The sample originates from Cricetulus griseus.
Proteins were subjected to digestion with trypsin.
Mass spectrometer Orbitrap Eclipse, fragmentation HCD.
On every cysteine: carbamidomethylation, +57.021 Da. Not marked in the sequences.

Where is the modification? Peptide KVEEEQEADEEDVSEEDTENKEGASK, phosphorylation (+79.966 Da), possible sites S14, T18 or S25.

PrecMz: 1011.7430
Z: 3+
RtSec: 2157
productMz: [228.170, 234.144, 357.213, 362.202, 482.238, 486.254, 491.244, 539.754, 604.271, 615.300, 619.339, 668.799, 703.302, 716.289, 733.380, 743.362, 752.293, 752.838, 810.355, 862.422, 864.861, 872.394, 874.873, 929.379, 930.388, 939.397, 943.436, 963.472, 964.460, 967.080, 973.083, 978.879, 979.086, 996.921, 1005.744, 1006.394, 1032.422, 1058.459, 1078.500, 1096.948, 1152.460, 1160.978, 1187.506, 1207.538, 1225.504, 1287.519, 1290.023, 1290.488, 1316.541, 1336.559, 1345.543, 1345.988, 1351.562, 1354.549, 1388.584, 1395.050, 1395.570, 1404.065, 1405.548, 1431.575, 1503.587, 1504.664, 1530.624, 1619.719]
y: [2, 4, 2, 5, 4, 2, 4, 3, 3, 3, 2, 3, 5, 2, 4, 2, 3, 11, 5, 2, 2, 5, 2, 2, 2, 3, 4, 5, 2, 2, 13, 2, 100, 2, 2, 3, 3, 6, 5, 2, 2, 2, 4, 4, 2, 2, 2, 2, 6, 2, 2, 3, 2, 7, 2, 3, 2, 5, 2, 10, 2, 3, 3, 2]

The site is S14, that is, KVEEEQEADEEDVS(ph)EEDTENKEGASK. S14, not T18, is consistent with y_9++ at 482.238, y_9 at 963.472 and y_10 at 1078.500. Supporting ion data: y_4 at 362.202, y_9 at 963.472 and y_10 at 1078.500. Fit: S14, not S25.

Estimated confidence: 99%
Annotated peaks: 979.086 precursor-H3PO4+++; 752.838 y_14-H3PO4++; 1431.575 b_12; 1354.549 y_24-H3PO4++; 1058.459 b_9; 1316.541 b_11; 362.202 y_4; 810.355 y_15-H3PO4++; 1078.500 y_10; 1404.065 y_25-H3PO4++; 872.394 b_7; 963.472 y_9; 703.302 y_13-H3PO4++; 733.380 y_7; 482.238 y_9++; 234.144 y_2; 1187.506 b_10; 1207.538 y_11; 491.244 y_5; 943.436 b_8; 604.271 y_11++; 668.799 y_12++; 1530.624 b_13; 1395.050 b_25-H3PO4++; 939.397 y_17-H3PO4++; 615.300 b_5; 1032.422 y_19-H3PO4++; 1504.664 y_14-H3PO4; 752.293 y_13++; 539.754 y_10++; 874.873 y_16-H3PO4++; 862.422 y_8; 228.170 b_2; 1503.587 y_13; 743.362 b_6; 1619.719 y_15-H3PO4; 996.921 y_18-H3PO4++; 1096.948 y_20-H3PO4++; 1005.744 precursor-H2O+++; 619.339 y_6; 1290.023 y_23-H3PO4++; 357.213 b_3; 929.379 b_16-H3PO4++; 1225.504 y_22-H3PO4++; 716.289 b_12++; 1160.978 y_21-H3PO4++; 864.861 b_15-H3PO4++; 1351.562 b_24-H3PO4++; 486.254 b_4; 1287.519 b_22-H3PO4++